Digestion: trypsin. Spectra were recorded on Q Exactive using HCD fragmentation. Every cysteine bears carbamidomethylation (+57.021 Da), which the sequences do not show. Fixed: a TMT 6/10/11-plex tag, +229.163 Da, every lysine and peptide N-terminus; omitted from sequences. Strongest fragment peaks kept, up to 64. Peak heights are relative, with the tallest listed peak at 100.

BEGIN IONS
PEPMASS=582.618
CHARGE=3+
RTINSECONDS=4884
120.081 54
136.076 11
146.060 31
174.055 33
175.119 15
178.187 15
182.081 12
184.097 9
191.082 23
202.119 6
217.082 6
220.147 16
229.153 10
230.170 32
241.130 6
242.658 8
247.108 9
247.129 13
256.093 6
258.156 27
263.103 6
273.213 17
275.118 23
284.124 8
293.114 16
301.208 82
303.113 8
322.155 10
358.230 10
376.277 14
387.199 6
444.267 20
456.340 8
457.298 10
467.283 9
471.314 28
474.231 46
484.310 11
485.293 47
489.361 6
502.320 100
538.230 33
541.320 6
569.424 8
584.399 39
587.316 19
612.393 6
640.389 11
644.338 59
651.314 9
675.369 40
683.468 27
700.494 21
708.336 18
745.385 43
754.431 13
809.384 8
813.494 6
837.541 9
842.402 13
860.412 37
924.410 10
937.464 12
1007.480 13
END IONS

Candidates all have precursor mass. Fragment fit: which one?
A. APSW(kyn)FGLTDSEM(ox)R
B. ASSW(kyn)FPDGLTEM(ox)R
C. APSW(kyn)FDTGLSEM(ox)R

Which one? C, APSW(kyn)FDTGLSEM(ox)R.

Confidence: highly likely, 90%
Explained peaks:
mz,ion
301.208,b1
644.338,y6-CH4SO
120.081,imm(F)
485.293,b3
474.231,y4-CH4SO
745.385,y7-CH4SO
675.369,b4
860.412,y8-CH4SO
538.230,y4
230.170,tag ion
258.156,y2-CH4SO
587.316,y5-CH4SO
708.336,y6
273.213,a1
175.119,y1
1007.480,y9-CH4SO
937.464,b6
457.298,a3
924.410,y8
322.155,y2
467.283,b3-H2O
651.314,y5
809.384,y7
387.199,y3-CH4SO